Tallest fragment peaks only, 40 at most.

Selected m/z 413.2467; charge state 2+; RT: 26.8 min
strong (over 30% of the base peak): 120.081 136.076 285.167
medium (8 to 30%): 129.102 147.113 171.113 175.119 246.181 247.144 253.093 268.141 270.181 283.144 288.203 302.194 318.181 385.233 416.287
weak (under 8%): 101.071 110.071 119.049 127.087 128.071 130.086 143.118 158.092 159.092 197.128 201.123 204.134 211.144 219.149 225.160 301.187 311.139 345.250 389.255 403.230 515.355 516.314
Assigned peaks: 147.11 (y1), 246.18 (y2), 345.25 (y3), 416.29 (y4), 515.36 (y5), 311.14 (b2), 129.10 (y1-H2O), 130.09 (y1-NH3), 283.14 (a2), 143.12 (int. VA-CO), 171.11 (int. VA), 219.15 (int. FV-CO), 247.14 (int. FV), 270.18 (int. VAV), 318.18 (int. FVA), 120.08 (immonium F), 136.08 (immonium Y)
Top candidate: YFVAVVK - almost certain, 99%
Modifications: none
Calculated monoisotopic mass: 824.4796 Da
Error: -0.9 ppm
Matched intensity: 60%
Cleavages seen: 5 of 6
Species: Scylla paramamosain
Stretches of unproven order: Y1-F2

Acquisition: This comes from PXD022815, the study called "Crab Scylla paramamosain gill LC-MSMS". The sample originates from Scylla paramamosain. Proteolysis was carried out with trypsin. Precursors were fragmented using HCD; instrument: Orbitrap Fusion Lumos.